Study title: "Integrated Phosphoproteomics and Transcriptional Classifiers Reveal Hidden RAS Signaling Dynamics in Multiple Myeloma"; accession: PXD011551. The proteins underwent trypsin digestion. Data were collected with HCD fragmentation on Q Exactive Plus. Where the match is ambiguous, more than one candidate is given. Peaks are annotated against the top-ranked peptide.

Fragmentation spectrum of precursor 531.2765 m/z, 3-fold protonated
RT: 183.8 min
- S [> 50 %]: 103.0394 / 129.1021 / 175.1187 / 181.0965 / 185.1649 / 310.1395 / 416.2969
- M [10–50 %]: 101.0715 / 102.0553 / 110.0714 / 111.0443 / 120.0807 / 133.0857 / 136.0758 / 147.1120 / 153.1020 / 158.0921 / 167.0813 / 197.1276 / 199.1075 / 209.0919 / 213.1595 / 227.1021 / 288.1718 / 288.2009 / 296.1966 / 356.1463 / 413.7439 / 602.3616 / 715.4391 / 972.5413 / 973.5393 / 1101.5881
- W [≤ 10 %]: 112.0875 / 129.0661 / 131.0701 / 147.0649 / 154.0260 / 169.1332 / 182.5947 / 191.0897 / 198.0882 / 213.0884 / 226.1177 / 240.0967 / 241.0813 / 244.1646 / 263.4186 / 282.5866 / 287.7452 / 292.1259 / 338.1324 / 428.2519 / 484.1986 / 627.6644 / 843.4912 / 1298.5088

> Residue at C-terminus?
Arginine [R].

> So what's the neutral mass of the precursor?
First m/z − 1.00728, then × 3: 1590.808 Da.

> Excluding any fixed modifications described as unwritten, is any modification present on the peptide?
Yes. Reportable: phosphorylation on T3.

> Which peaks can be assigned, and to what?
175.1187 y1, 288.2009 y2, 416.2969 y3, 602.3616 y5, 715.4391 y6, 843.4912 y7, 972.5413 y8, 1101.5881 y9, 213.1595 b2, 158.0921 y1-NH3, 413.7439 y7-NH3(2+), 296.1966 b3-H3PO4, 185.1649 a2, 338.1324 int. PEE-H2O, 356.1463 int. PEE, 428.2519 int. LADK, 101.0715 imm. Q, 102.0553 imm. E, 112.0875 imm. R-NH3

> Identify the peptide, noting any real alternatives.
VLT[Phospho]PEEQLADKLR (0.99)

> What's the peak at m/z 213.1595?
Ion: b2. m/z: 213.1595. Corresponds to the first 2 residues (VL), charge 1+.

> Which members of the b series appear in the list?
b2.

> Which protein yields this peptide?
Eukaryotic translation initiation factor 3 subunit J (EIF3J, O75822), residues 107 to 119.